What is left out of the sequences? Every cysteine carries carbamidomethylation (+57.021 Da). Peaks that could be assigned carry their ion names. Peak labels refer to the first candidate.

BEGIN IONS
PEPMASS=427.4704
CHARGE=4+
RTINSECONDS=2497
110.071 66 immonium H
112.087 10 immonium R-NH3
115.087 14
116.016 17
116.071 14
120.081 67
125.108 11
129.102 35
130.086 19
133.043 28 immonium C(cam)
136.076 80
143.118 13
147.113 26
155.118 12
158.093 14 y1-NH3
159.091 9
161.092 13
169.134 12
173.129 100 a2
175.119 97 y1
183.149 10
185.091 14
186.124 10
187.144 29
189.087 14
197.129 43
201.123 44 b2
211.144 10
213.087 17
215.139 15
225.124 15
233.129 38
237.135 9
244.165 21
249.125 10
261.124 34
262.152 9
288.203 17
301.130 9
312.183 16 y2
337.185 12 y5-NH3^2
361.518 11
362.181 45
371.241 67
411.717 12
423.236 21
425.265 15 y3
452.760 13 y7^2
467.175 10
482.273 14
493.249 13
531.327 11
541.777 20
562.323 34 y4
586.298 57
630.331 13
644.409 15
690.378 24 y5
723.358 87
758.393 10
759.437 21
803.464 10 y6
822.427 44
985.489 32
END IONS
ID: SIEEACLTLQHLHR (99%)
PTMs: only the fixed ones; Chemical formula: C72H119N23O23S; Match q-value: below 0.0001; Source protein: Microtubule associated protein 1A (MAP1A, G1SNP7); Species: Oryctolagus cuniculus
Likely interfering peptide: LSPYVHYTFR, 3+, precursor 428.22. Ions: y3 423.236, y4 586.298, y5 723.358, y6 822.427, y7 985.489

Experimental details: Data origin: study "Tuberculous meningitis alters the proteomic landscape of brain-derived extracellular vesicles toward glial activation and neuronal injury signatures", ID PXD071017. Biological source: Oryctolagus cuniculus. The peptides come from proteins digested with trypsin. Mass spectrometer used: Orbitrap Exploris 240.